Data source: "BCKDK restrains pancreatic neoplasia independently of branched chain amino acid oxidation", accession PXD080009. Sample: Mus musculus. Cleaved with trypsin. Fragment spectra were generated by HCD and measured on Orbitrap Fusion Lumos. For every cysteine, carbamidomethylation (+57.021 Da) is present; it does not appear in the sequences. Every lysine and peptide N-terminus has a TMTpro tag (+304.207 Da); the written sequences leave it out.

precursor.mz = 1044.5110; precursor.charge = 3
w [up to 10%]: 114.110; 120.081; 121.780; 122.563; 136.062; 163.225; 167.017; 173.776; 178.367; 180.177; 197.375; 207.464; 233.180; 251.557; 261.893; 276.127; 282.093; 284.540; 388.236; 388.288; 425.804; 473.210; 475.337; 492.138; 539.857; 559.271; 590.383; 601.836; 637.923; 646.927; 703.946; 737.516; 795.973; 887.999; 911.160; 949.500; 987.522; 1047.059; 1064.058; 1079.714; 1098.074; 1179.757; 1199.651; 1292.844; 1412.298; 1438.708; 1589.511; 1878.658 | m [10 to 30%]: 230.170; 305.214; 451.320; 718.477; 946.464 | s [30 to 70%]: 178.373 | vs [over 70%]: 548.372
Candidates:
* KIVETINS[Phospho]DS[Phospho]DS[Phospho]EFGIPK, high, 95%
Modifications: phosphorylation on S8, phosphorylation on S10 and phosphorylation on S12
Molecular formula: C110[13C]21H217N24[15N]6O50P3
Calculated monoisotopic mass: 3130.5099 Da
Backbone bonds with an ion: 10 of 17
Observed mass: 3130.511 Da
Order taken from the database: S8-F14, G15-I16
Explained peaks: {"y1": 451.320, "y2": 548.372, "y4": 718.477, "b1": 737.516, "b2^2+": 425.804, "b3^2+": 475.337, "b4^2+": 539.857, "b5": 1179.757, "b5^2+": 590.383, "b6": 1292.844, "b6^2+": 646.927, "b7^2+": 703.946, "b6-H2O^2+": 637.923, "b9-H3PO4^2+": 795.973, "immonium F": 120.081, "cleaved tag": 305.214}